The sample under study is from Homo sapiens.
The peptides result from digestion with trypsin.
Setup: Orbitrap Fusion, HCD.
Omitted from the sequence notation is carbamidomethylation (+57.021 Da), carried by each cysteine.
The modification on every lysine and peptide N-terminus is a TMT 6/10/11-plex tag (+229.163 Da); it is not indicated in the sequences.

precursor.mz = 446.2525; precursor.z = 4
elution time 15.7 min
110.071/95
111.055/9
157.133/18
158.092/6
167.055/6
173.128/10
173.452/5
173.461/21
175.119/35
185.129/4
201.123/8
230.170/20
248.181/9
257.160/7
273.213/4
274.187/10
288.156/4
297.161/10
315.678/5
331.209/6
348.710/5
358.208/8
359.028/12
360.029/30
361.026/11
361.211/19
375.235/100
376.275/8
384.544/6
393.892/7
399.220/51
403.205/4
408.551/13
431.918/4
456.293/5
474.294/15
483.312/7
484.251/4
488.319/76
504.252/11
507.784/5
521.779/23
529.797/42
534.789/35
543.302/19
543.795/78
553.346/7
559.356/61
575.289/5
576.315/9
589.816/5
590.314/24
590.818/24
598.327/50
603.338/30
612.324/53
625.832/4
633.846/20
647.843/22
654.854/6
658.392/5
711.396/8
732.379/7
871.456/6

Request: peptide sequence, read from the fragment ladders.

Neutral precursor mass: 1780.981 Da, from m/z 446.2525 at charge 4+.

We read the y series from the C-terminus, starting from water plus a proton (19.018):
y1 175.119: +156.101 = R
y2 274.187: +99.068 = V
y3 375.235: +101.048 = T
y4 488.319: +113.084 = L/I
y5 559.356: +71.037 = A
From the last y ion to the whole peptide (MH+): 1222.63 = an open gap

With a proton (1.007) as the starting point, the b ladder from the N-terminus reads:
b1 361.211: +360.204 = M with the terminal +229.16
b2 474.294: +113.083 = L/I
b3 603.338: +129.044 = E
b4 732.379: +129.041 = E

Across the two ladders, b 732.379 to the complement of y 559.356: 491.26 = an open gap

Reading, N- to C-terminus: MLEE{491.26}ALTVR (unresolved stretches are given as masses). Any L could be I.

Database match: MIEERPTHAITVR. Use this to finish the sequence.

- RPTH: calculated 491.260, observed 491.26
Its calculated mass is 1780.982 Da, and the precursor gives 1780.981.

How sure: 99%
Interpreted peaks: y3 = 375.235; imm H = 110.071; b7 2+ = 543.795; y4 = 488.319; y5 = 559.356; b8 2+ = 612.324; y1 = 175.119; b7-H2O 2+ = 534.789; b3 = 603.338; b9 2+ = 647.843; cleaved tag = 230.170; b1 = 361.211; internal-AI-CO = 157.133; b2 = 474.294; b8 3+ = 408.551; internal-TV-CO = 173.128; y2 = 274.187; internal-TV = 201.123; y12 2+ = 711.396; y3-NH3 = 358.208; b4 = 732.379; y2-NH3 = 257.160; y10 3+ = 393.892; y11 2+ = 654.854; b5-NH3 = 871.456; y1-NH3 = 158.092; y6 2+ = 348.710; internal-AI = 185.129; internal-ERPT = 484.251